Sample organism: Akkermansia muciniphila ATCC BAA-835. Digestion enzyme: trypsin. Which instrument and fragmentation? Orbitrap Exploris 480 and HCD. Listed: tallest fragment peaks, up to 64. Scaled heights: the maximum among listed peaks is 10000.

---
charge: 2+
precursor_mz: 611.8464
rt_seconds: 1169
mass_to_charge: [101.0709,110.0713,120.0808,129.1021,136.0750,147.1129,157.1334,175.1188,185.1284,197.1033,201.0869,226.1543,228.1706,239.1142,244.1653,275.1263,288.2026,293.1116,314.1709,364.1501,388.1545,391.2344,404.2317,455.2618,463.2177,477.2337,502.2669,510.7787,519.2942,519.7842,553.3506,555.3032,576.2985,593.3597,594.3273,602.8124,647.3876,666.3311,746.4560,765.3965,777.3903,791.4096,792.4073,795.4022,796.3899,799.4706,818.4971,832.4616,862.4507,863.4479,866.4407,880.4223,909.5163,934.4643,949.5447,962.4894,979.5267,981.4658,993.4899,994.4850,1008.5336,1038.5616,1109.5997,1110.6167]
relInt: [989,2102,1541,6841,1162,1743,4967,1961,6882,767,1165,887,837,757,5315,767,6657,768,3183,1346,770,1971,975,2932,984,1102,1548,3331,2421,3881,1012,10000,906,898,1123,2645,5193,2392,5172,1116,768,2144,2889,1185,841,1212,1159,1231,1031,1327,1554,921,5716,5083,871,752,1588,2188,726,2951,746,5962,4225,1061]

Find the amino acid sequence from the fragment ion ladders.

The precursor appears at m/z 611.8464 with charge 2+; its neutral mass is 1221.678 Da.

Start at 19.018 (water plus a proton) and follow the y series from the C-terminus:
y1 147.1129: +128.0951 = K
y2 244.1653: +97.0524 = P
y3 391.2344: +147.0691 = F
y4 519.2942: +128.0598 = Q
y5 647.3876: +128.0934 = K
y6 746.4560: +99.0684 = V
y7 909.5163: +163.0603 = Y
y8 1038.5616: +129.0453 = E
y9 1109.5997: +71.0381 = A
MH+ exceeds the last y ion by 113.09, corresponding to L/I

b ladder from the N-terminus, baseline proton = 1.007:
b2 185.1284: +184.1211 = a gap consistent with A + L/I
b3 314.1709: +129.0425 = E
b4 477.2337: +163.0628 = Y
b5 576.2985: +99.0648 = V
b7 832.4616: +256.1631 = a gap consistent with K + Q
b8 979.5267: +147.0651 = F
From the last b ion to the whole peptide (MH+ - H2O): 225.15 = a gap consistent with K + P

The peptide IAEYVKQFPK is the match, with a theoretical mass of 1221.676 Da. Caveat: nothing in these steps tells L from I.

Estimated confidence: 99%
Assignments: y_1 = 147.1129 | y_2 = 244.1653 | y_3 = 391.2344 | y_4 = 519.2942 | y_5 = 647.3876 | y_6 = 746.4560 | y_7 = 909.5163 | y_7++ = 455.2618 | y_8 = 1038.5616 | y_8++ = 519.7842 | y_9 = 1109.5997 | y_9++ = 555.3032 | b_2 = 185.1284 | b_3 = 314.1709 | b_4 = 477.2337 | b_5 = 576.2985 | b_7 = 832.4616 | b_8 = 979.5267 | y_1-H2O = 129.1021 | y_2-H2O = 226.1543 | y_4-NH3 = 502.2669 | y_8-H2O++ = 510.7787 | b_8-NH3 = 962.4894 | a_2 = 157.1334 | internal-AE = 201.0869 | internal-VK = 228.1706 | internal-EY = 293.1116 | internal-AEY = 364.1501 | internal-KQF = 404.2317 | internal-AEYV = 463.2177 | Imm-Q = 101.0709 | Imm-F = 120.0808 | Imm-Y = 136.0750